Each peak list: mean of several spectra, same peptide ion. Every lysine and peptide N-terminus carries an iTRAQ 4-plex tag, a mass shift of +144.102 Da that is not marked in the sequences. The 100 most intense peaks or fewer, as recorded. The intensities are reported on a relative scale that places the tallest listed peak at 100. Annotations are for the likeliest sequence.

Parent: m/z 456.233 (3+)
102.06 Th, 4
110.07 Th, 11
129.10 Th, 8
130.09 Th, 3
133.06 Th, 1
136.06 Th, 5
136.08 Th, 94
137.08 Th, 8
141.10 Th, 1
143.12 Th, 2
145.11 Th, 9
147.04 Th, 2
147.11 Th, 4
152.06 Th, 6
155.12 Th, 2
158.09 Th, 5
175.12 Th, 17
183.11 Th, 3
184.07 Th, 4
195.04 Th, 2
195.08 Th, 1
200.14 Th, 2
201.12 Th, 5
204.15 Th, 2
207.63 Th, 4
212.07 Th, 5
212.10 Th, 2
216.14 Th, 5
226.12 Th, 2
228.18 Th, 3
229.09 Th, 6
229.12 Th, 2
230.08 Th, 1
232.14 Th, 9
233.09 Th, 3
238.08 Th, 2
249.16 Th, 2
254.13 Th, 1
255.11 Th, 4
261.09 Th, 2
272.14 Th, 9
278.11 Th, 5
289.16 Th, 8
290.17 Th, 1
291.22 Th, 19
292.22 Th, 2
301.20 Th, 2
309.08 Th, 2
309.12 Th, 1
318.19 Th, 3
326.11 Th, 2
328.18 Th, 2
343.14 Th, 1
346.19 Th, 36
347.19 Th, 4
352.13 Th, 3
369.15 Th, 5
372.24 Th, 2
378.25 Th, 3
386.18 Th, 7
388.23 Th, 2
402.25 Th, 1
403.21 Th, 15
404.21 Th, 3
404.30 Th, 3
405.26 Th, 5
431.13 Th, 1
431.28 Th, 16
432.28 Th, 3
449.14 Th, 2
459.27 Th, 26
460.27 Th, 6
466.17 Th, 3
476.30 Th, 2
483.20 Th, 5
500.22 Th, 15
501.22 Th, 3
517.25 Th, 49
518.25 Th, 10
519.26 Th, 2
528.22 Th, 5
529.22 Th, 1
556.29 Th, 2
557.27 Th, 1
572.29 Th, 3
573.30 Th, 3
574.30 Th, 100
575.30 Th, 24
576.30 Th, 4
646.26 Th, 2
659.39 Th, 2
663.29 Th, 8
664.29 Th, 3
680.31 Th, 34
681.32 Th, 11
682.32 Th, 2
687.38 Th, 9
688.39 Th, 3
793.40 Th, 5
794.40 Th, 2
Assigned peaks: 175.12 y1 +R | 289.16 y2 +N | 403.21 y3 +N | 517.25 y4 +N | 680.31 y5 +Y | 793.40 y6 +I | 232.14 b1 +S | 346.19 b2 +N | 459.27 b3 +I | 574.30 b4 +D | 687.38 b5 +I | 158.09 y1-NH3 | 272.14 y2-NH3 | 386.18 y3-NH3 | 500.22 y4-NH3 | 663.29 y5-NH3 | 328.18 b2-H2O | 556.29 b4-H2O | 557.27 b4-NH3 | 204.15 a1 | 318.19 a2 | 431.28 a3 | 659.39 a5 | 201.12 int. ID-CO | 229.09 int. NN | 229.12 int. ID | 278.11 int. YN | 343.14 int. NNN | 136.08 imm. Y | 145.11 intact tag | 137.08 imm. Y isotope | 290.17 y2 isotope | 347.19 b2 isotope | 404.21 y3 isotope | 432.28 a3 isotope | 460.27 b3 isotope | 501.22 y4-NH3 isotope | 518.25 y4 isotope | 519.26 y4 2nd isotope | 575.30 b4 isotope | 576.30 b4 2nd isotope | 664.29 y5-NH3 isotope | 681.32 y5 isotope | 682.32 y5 2nd isotope | 688.39 b5 isotope | 794.40 y6 isotope
Possible peptides:
  SNIDIYNNNR [confident, 99%]
Mods: only the fixed ones
Formula: C54[13C]3H91N18[15N]O20
Share of listed intensity explained: 77%

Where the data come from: Sampled organism(s): Plasmodium falciparum. Fragmentation type: HCD.